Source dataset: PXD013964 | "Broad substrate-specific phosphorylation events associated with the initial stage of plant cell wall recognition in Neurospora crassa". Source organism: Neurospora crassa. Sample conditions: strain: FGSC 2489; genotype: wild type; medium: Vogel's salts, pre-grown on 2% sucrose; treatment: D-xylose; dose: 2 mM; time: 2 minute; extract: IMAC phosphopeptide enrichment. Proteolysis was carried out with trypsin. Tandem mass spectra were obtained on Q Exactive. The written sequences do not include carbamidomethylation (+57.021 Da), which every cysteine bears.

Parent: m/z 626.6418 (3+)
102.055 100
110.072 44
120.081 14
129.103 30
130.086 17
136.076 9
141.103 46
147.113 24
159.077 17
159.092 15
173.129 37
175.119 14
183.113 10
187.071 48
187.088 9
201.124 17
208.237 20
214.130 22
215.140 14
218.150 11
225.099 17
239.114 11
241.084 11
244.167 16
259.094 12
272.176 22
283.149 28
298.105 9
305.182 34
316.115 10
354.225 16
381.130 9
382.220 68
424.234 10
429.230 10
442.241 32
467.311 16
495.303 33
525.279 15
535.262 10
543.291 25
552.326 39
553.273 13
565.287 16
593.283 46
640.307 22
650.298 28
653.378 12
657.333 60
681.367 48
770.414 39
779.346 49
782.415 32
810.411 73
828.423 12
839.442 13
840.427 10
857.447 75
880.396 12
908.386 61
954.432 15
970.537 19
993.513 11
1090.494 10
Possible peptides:
- RGS(+79.97)VLGEELSLNTHSAK (0.99)
Chemical formula: C75H129N24O30P; Monoisotopic mass: 1876.9044 Da; Cleavages seen: 14 of 16; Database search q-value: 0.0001; Protein match: F-box and WD repeat-containing protein (NCU06483, Q7RYJ1)
Marked peaks:
102.055 100 imm. E
110.072 44 imm. H
120.081 14 unknown
129.103 30 y1-H2O
130.086 17 y1-NH3
136.076 9 unknown
141.103 46 unknown
147.113 24 y1
159.077 17 internal-SA
159.092 15 unknown
173.129 37 unknown
175.119 14 unknown
183.113 10 unknown
187.071 48 internal-GE
187.088 9 unknown
201.124 17 y2-NH3
208.237 20 unknown
214.130 22 b2
215.140 14 unknown
218.150 11 y2
225.099 17 internal-HS
239.114 11 internal-TH
241.084 11 internal-EE-H2O
244.167 16 unknown
259.094 12 internal-EE
272.176 22 unknown
283.149 28 b3-H3PO4
298.105 9 internal-GEE-H2O
305.182 34 y3
316.115 10 internal-GEE
354.225 16 unknown
381.130 9 b3
382.220 68 b4-H3PO4
424.234 10 y4-H2O
429.230 10 y8(2+)
442.241 32 y4
467.311 16 unknown
495.303 33 b5-H3PO4
525.279 15 y5-H2O
535.262 10 unknown
543.291 25 y5
552.326 39 b6-H3PO4
553.273 13 unknown
565.287 16 a5
593.283 46 b5
640.307 22 y6-NH3
650.298 28 b6
653.378 12 unknown
657.333 60 y6
681.367 48 b7-H3PO4
770.414 39 y7
779.346 49 b7
782.415 32 unknown
810.411 73 b8-H3PO4
828.423 12 unknown
839.442 13 y8-H2O
840.427 10 y8-NH3
857.447 75 y8
880.396 12 a8
908.386 61 b8
954.432 15 unknown
970.537 19 y9
993.513 11 unknown
1090.494 10 b10-H2O